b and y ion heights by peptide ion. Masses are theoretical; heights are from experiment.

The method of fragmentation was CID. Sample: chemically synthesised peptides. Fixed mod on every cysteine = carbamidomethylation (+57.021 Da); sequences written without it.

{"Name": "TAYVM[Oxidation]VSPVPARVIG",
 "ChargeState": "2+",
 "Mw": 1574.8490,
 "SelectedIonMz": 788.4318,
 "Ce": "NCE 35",
 "data": [[288.192,9,"y3"],[336.155,28,"b3"],[356.229,1,"y7^2"],[435.224,37,"b4"],[444.293,48,"y4"],[448.272,2,"y9^2"],[515.330,16,"y5"],[571.324,16,"y11^2"],[582.259,68,"b5"],[612.383,1000,"y6"],[620.858,81,"y12^2"],[644.840,260,"b12^2"],[681.328,267,"b6"],[694.374,602,"b13^2"],[702.389,186,"y13^2"],[711.451,18,"y7"],[750.916,891,"b14^2"],[768.360,190,"b7"],[808.504,341,"y8"],[865.412,29,"b8"],[895.536,453,"y9"],[964.481,721,"b9"],[994.604,123,"y10"],[1061.534,15,"b10"],[1132.571,58,"b11"],[1141.640,122,"y11"],[1240.708,41,"y12"],[1288.672,46,"b12"],[1387.740,41,"b13"],[1403.771,24,"y13"]]}

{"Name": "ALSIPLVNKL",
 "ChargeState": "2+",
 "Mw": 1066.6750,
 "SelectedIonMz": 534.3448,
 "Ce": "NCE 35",
 "data": [[185.128,91,"b2"],[260.197,43,"y2"],[272.160,76,"b3"],[342.226,61,"y6^2"],[374.240,81,"y3"],[385.245,145,"b4"],[398.768,7,"y7^2"],[442.284,26,"y8^2"],[468.797,77,"b9^2"],[473.308,37,"y4"],[482.297,8,"b5"],[498.826,11,"y9^2"],[586.392,13,"y5"],[595.381,20,"b6"],[683.445,1000,"y6"],[694.450,29,"b7"],[796.529,66,"y7"],[808.493,30,"b8"],[883.561,310,"y8"],[936.588,36,"b9"],[996.645,1,"y9"]]}

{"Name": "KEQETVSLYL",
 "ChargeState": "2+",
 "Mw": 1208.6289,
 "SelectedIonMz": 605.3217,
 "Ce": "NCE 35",
 "data": [[258.145,7,"b2"],[295.165,354,"y2"],[358.185,7,"b6^2"],[386.203,23,"b3"],[401.701,6,"b7^2"],[408.249,31,"y3"],[458.243,65,"b8^2"],[495.281,248,"y4"],[515.246,44,"b4"],[539.774,1000,"b9^2"],[594.350,27,"y5"],[616.294,46,"b5"],[695.397,48,"y6"],[715.362,469,"b6"],[802.394,82,"b7"],[824.440,18,"y7"],[915.478,730,"b8"],[952.499,10,"y8"],[1078.542,157,"b9"],[1081.541,13,"y9"]]}

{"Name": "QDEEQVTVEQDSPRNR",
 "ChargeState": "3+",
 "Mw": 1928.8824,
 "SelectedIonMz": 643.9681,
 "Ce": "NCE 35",
 "data": [[223.135,12,"y3^2"],[244.093,48,"b2"],[289.162,20,"y2"],[315.178,338,"y5^2"],[372.691,55,"y6^2"],[373.135,37,"b3"],[436.720,117,"y7^2"],[445.263,20,"y3"],[501.242,353,"y8^2"],[502.178,53,"b4"],[542.316,84,"y4"],[550.776,583,"y9^2"],[601.300,1000,"y10^2"],[629.348,288,"y5"],[630.237,76,"b5"],[650.834,260,"y11^2"],[714.863,530,"y12^2"],[729.305,42,"b6"],[744.375,23,"y6"],[779.384,246,"y13^2"],[821.371,17,"b14^2"],[830.353,40,"b7"],[843.906,237,"y14^2"],[872.433,62,"y7"],[878.393,68,"b15^2"],[901.419,369,"y15^2"],[929.421,23,"b8"],[1001.476,22,"y8"],[1058.464,16,"b9"],[1100.544,23,"y9"],[1301.549,12,"b11"],[1428.719,1,"y12"]]}

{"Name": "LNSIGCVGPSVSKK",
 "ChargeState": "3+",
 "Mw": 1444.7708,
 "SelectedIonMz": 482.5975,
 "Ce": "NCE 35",
 "data": [[138.108,1,"y2^2"],[147.113,2,"y1"],[228.134,142,"b2"],[231.158,1,"y4^2"],[274.674,1,"y5^2"],[275.208,1,"y2"],[315.166,23,"b3"],[323.200,18,"y6^2"],[351.711,21,"y7^2"],[362.240,5,"y3"],[401.245,49,"y8^2"],[428.250,10,"b4"],[461.308,6,"y4"],[481.260,1,"y9^2"],[485.272,1,"b5"],[509.771,317,"y10^2"],[548.340,4,"y5"],[566.313,89,"y11^2"],[609.829,1000,"y12^2"],[645.302,28,"b6"],[645.393,28,"y6"],[650.340,14,"b13^2"],[666.851,248,"y13^2"],[702.414,23,"y7"],[744.371,1,"b7"],[801.392,6,"b8"],[801.483,6,"y8"],[898.445,1,"b9"],[961.514,1,"y9"],[985.477,1,"b10"],[1018.535,2,"y10"],[1171.578,1,"b12"]]}